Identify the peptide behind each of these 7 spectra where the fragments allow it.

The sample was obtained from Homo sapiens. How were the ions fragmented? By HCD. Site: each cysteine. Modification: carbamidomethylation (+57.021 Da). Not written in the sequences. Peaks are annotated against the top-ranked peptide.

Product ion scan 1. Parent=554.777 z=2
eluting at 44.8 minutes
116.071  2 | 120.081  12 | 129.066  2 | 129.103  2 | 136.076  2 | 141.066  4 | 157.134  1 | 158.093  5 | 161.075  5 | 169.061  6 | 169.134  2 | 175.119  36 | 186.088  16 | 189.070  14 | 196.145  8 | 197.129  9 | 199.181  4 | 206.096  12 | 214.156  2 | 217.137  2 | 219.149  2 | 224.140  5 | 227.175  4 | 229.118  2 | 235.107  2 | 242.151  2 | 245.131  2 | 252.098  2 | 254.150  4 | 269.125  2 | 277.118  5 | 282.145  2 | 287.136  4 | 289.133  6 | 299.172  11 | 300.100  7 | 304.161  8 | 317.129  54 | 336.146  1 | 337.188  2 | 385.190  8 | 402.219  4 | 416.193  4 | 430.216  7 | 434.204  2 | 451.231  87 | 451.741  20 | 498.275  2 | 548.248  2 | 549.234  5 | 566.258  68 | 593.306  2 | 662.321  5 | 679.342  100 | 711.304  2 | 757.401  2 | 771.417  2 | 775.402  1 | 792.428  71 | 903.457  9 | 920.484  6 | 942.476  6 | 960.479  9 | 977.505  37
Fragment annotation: y1 +R = 175.119 | y2 +E = 304.161 | y3 +F = 451.231 | y4 +D = 566.258 | y5 +L = 679.342 | y6 +L = 792.428 | y7 +Q = 920.484 | y8 +G = 977.505 | b2 +MG = 189.070 | b3 +Q = 317.129 | b4 +L = 430.216 | y1-NH3 = 158.093 | y2-NH3 = 287.136 | y3-NH3 = 434.204 | y4-H2O = 548.248 | y4-NH3 = 549.234 | y5-NH3 = 662.321 | y6-NH3 = 775.402 | y7-NH3 = 903.457 | y7-H2O^2 = 451.741 | y8-NH3 = 960.479 | b3-NH3 = 300.100 | a2 = 161.075 | a3 = 289.133 | a4 = 402.219 | internal GQ = 186.088 | internal LL-CO = 199.181 | internal QL-CO = 214.156 | internal LL = 227.175 | internal LD = 229.118 | internal QL = 242.151 | internal FE = 277.118 | internal GQL = 299.172 | imm(F) = 120.081
Proposed sequence: MGQLLDFER
Confidence: firm, 99%
Also possible: none
Order taken from the database: none

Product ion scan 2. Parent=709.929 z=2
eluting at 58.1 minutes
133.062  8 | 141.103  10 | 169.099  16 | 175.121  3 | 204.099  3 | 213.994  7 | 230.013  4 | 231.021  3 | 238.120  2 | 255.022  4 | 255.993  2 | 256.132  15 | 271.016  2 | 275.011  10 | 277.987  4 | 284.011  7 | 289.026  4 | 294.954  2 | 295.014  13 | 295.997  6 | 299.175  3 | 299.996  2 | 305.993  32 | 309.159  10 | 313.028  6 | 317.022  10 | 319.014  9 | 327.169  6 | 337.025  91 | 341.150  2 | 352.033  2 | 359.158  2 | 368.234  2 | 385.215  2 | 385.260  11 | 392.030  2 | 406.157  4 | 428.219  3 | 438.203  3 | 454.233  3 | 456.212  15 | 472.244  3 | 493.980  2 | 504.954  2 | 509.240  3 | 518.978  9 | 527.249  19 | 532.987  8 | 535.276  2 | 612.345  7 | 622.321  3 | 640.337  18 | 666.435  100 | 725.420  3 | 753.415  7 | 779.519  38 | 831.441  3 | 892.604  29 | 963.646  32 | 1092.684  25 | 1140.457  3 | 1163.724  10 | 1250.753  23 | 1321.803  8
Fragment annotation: y1 +R = 175.121 | y3 +PL = 385.260 | y6 +PAL = 666.435 | y7 +L = 779.519 | y8 +L = 892.604 | y9 +A = 963.646 | y10 +E = 1092.684 | y11 +A = 1163.724 | y12 +S = 1250.753 | y13 +A = 1321.803 | b2 +PA = 169.099 | b3 +S = 256.132 | b4 +A = 327.169 | b5 +E = 456.212 | b6 +A = 527.249 | b7 +L = 640.337 | b8 +L = 753.415 | y3-NH3 = 368.234 | b3-H2O = 238.120 | b4-H2O = 309.159 | b5-H2O = 438.203 | b6-H2O = 509.240 | b7-H2O = 622.321 | a2 = 141.103 | a4 = 299.175 | a5 = 428.219 | a8 = 725.420 | internal ASAE = 359.158
Proposed sequence: PASAEALLPALPLR
Confidence: firm, 99%
Also possible: none
Order taken from the database: P9-L11, P12-L13

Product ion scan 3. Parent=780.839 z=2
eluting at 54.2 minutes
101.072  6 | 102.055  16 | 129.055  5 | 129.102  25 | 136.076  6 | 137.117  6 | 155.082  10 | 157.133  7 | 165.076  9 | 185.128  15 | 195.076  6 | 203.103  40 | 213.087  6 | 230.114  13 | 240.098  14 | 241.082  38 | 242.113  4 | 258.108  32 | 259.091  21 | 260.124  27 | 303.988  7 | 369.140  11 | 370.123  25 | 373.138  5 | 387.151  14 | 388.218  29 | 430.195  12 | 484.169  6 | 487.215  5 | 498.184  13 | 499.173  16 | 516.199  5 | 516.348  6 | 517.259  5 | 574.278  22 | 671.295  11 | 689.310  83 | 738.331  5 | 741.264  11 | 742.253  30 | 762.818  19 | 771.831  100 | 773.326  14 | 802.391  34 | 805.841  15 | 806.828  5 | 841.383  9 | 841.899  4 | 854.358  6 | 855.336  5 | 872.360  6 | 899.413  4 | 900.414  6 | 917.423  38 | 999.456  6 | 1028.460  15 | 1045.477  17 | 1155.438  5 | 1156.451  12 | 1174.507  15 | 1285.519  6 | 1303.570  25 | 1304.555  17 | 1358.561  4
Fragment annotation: y2 +PS = 203.103 | y3 +G = 260.124 | y4 +K = 388.218 | y5 +E = 517.259 | y6 +G = 574.278 | y7 +D = 689.310 | y8 +L = 802.391 | y9 +D = 917.423 | y10 +Q = 1045.477 | y11 +E = 1174.507 | y12 +E = 1303.570 | b2 +QE = 258.108 | b3 +E = 387.151 | b4 +E = 516.199 | b7 +QDL = 872.360 | b12 = 1358.561 | y3-H2O = 242.113 | y7-H2O = 671.295 | y9-H2O = 899.413 | y10-NH3 = 1028.460 | b2-H2O = 240.098 | b2-NH3 = 241.082 | b3-H2O = 369.140 | b3-NH3 = 370.123 | b4-H2O = 498.184 | b4-NH3 = 499.173 | b6-H2O = 741.264 | b6-NH3 = 742.253 | b7-H2O = 854.358 | b7-NH3 = 855.336 | b10-H2O = 1155.438 | a1 = 101.072 | a2 = 230.114 | prec-H2O^2 = 771.831 | internal GP = 155.082 | internal EE = 259.091 | internal EQD = 373.138 | internal DGEK = 430.195 | imm(E) = 102.055
Proposed sequence: QEEEQDLDGEKGPS
Confidence: firm, 99%
Also possible: none
Order taken from the database: Q1-E2, P13-S14

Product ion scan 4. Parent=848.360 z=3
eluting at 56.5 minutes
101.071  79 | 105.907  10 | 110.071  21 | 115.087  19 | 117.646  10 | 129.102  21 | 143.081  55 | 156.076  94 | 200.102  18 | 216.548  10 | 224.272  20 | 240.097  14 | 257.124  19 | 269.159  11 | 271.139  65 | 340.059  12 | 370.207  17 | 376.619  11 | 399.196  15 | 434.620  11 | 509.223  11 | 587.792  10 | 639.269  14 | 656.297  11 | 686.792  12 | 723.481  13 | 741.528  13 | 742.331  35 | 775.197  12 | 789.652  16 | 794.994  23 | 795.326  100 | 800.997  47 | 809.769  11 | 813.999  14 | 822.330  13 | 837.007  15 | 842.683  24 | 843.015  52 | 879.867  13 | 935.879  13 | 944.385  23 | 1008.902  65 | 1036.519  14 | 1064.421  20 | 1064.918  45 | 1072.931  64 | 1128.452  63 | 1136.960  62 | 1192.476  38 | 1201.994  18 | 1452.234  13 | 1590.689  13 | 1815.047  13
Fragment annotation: y1 +H = 156.076 | y2 +L = 269.159 | y3 +T = 370.207 | y6 +DEQ = 742.331 | y11^2 = 686.792 | y14^2 +QEE = 879.867 | y15^2 +E = 944.385 | y16^2 +E = 1008.902 | y17^2 +Q = 1072.931 | y18^2 +Q = 1136.960 | y19^3 +Q = 800.997 | b2 +AA = 143.081 | b3 +Q = 271.139 | b4 +Q = 399.196 | b6 +QE = 656.297 | y15-NH3^2 = 935.879 | y17-NH3^2 = 1064.421 | y18-NH3^2 = 1128.452 | y19-NH3^2 = 1192.476 | b6-NH3 = 639.269 | a2 = 115.087 | prec-NH3^3 = 842.683 | internal AQ = 200.102 | internal QQ = 257.124 | imm(Q) = 101.071 | imm(H) = 110.071 | prec-NH3^3 M+1 = 843.015 | y17-NH3^2 M+1 = 1064.918
Proposed sequence: AAQQQEEQEEKEEEDDEQTLH
Confidence: firm, 99%
Also possible: none
Order taken from the database: Q8-E10, K11-D15, D16-Q18

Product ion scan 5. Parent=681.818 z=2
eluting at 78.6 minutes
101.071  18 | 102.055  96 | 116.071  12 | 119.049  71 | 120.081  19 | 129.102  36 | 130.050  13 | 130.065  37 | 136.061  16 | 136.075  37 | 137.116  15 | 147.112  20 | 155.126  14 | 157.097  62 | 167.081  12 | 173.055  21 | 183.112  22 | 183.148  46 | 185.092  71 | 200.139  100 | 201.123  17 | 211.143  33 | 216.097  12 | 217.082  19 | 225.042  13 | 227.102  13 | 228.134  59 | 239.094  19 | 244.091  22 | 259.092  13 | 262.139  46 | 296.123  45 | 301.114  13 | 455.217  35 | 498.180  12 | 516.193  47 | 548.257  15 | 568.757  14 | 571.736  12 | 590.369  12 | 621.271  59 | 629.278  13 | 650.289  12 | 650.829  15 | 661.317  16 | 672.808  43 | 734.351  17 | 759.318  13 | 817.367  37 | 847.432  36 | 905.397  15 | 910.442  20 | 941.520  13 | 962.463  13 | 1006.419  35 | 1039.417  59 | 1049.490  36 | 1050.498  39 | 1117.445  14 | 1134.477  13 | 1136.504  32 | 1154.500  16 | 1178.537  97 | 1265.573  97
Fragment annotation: y1 +K = 147.112 | y2 +D = 262.139 | y5 +TEE = 621.271 | y6 +I = 734.351 | y7 +I = 847.432 | y8 +D = 962.463 | y9 +S = 1049.490 | y10 +E = 1178.537 | y11 +S = 1265.573 | b2 +PS = 185.092 | b5 +ESD = 516.193 | b6 +I = 629.278 | y1-H2O = 129.102 | b2-H2O = 167.081 | b3-H2O = 296.123 | b5-H2O = 498.180 | a2 = 157.097 | prec-H2O^2 = 672.808 | imm(E) = 102.055 | y9 M+1 = 1050.498
Proposed sequence: PSESDIITEEDK
Confidence: firm, 99%
Also possible: none
Order taken from the database: T8-E10

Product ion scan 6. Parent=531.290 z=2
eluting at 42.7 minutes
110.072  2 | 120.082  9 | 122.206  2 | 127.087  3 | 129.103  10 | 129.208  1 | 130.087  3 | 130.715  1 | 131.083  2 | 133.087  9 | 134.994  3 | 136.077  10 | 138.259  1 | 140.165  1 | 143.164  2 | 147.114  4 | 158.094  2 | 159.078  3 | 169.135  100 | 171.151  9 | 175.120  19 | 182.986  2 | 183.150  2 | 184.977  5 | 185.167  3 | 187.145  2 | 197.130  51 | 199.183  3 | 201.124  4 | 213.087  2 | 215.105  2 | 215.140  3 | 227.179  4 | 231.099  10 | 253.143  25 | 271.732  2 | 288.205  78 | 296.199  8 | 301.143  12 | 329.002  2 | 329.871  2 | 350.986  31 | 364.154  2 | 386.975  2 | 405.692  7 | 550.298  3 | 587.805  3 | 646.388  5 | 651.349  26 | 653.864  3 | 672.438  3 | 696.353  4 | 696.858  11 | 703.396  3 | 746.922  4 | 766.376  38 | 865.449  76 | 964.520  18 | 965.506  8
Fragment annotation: y1 +R = 175.120 | y2 +I = 288.205 | y4 +FD = 550.298 | y5 +T = 651.349 | y6 +D = 766.376 | y7 +V = 865.449 | y8 +V = 964.520 | b2 +PV = 197.130 | b3 +V = 296.199 | y1-NH3 = 158.094 | a2 = 169.135 | internal VD = 215.105 | internal DTF = 364.154 | imm(F) = 120.082
Proposed sequence: PVVDTFDIR
Confidence: firm, 99%
Also possible: none
Order taken from the database: F6-D7

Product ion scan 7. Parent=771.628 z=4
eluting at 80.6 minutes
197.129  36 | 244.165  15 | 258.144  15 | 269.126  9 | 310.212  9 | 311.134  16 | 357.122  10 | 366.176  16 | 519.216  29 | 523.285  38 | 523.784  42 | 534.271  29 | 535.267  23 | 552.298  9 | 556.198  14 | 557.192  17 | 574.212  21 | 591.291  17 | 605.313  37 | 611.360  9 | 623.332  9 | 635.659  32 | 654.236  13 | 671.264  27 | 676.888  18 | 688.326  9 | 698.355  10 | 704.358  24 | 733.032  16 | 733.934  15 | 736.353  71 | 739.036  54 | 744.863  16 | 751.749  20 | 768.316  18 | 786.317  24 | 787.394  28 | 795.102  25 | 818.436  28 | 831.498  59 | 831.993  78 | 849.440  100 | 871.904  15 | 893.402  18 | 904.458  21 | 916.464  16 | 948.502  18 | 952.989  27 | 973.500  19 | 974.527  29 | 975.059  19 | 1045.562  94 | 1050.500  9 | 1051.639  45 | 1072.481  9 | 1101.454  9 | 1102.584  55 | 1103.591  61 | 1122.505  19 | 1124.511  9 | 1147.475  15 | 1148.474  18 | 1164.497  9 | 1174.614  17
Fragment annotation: y5 = 605.313 | y6 +M = 736.353 | y7 +I = 849.440 | y8 +V = 948.502 | y9 +P = 1045.562 | y9^2 = 523.285 | y10 +G = 1102.584 | y2-H2O = 258.144 | internal PGN = 269.126 | internal PVI = 310.212 | internal PPGN = 366.176 | internal PPPGNA = 534.271 | y9^2 M+1 = 523.784 | y10 M+1 = 1103.591
Proposed sequence: LQNEVEKQM[Oxidation]NMSPPPGNAGPVIMSIEEK
Confidence: tentative, 50%
Also possible: LQNEVEKQMNM[Oxidation]SPPPGNAGPVIMSIEEK (tentative, 40%)
The doubt is over which residue is modified.